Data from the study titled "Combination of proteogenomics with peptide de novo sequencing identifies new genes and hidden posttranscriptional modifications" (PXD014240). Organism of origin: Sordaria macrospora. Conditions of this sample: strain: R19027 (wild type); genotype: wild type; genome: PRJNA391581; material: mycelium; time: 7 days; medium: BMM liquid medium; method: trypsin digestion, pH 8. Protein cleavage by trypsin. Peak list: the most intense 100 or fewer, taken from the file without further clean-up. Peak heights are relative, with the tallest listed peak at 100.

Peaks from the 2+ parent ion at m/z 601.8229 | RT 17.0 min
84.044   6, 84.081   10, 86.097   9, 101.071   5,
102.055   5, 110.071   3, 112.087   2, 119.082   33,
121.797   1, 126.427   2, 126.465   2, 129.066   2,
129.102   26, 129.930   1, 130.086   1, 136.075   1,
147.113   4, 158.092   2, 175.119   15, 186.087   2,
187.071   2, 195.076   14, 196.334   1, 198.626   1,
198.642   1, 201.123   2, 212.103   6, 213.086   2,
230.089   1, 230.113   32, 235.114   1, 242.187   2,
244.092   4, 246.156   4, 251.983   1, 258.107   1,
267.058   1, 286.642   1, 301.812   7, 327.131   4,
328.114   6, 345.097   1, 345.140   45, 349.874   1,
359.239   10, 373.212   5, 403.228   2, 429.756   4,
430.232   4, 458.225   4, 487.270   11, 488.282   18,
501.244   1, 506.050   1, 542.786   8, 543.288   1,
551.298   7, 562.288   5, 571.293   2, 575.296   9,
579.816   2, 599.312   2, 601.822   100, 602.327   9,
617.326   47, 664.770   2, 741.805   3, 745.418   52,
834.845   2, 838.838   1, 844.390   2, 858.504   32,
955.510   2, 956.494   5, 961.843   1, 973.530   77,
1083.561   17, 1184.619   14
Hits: {"TQDLKEELAR": "99%"}
Modifications: none
Theoretical neutral mass: 1201.6303 Da
Precursor mass error: +0.8 ppm
Cleavages seen: 9 of 9
From protein: Uncharacterized protein (SMACR_05524, A0A8S8ZZB1)
Residues: 158-167
Species: Sordaria macrospora
Observed mass: 1201.631 Da
Specificity: one end was not made by the enzyme
Order taken from the database: none
Marked peaks: 175.119 y1 +R; 246.156 y2 +A; 359.239 y3 +L; 488.282 y4 +E; 617.326 y5 +E; 745.418 y6 +K; 373.212 y6++; 858.504 y7 +L; 429.756 y7++; 973.530 y8 +D; 487.270 y8++; 551.298 y9++ +Q; 230.113 b2 +TQ; 345.140 b3 +D; 458.225 b4 +L; 158.092 y1-NH3; 599.312 y5-H2O; 956.494 y8-NH3; 542.786 y9-NH3++; 212.103 b2-H2O; 213.086 b2-NH3; 327.131 b3-H2O; 328.114 b3-NH3; 430.232 a4; 601.822 p++; 242.187 int(LK); 244.092 int(QD); 84.044 Imm-E-H2O; 84.081 Imm-K-NH3; 86.097 Imm-L/I; 101.071 Imm-Q; 102.055 Imm-E; 112.087 Imm-R-NH3; 543.288 y9-NH3++ iso1; 602.327 p++ iso1